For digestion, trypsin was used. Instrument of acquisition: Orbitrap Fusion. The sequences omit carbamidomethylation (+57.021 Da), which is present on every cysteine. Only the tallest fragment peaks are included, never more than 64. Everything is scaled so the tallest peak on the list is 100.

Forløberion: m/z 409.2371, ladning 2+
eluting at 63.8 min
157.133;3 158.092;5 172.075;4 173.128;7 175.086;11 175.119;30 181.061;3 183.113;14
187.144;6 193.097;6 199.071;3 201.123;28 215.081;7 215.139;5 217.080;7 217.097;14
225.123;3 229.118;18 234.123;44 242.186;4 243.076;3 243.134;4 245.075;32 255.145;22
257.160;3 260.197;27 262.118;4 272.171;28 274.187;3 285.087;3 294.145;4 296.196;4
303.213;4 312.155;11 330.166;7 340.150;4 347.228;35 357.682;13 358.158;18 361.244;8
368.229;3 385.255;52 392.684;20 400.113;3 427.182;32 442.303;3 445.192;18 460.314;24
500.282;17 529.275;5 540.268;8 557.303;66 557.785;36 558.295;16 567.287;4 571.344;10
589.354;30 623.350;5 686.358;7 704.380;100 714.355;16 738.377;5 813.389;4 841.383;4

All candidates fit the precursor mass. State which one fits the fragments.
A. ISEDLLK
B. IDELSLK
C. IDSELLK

IDELSLK, listed as B. b and y ion matches: 5 for A, 7 for B and 5 for C.

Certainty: confident
Annotated peaks: {"704.380": "y6", "347.228": "y3", "589.354": "y5", "201.123": "a2", "260.197": "y2", "460.314": "y4", "358.158": "b3", "445.192": "int DELS", "229.118": "b2", "571.344": "y5-18", "540.268": "b5-18", "330.166": "a3", "242.186": "y2-18", "340.150": "b3-18", "442.303": "y4-18"}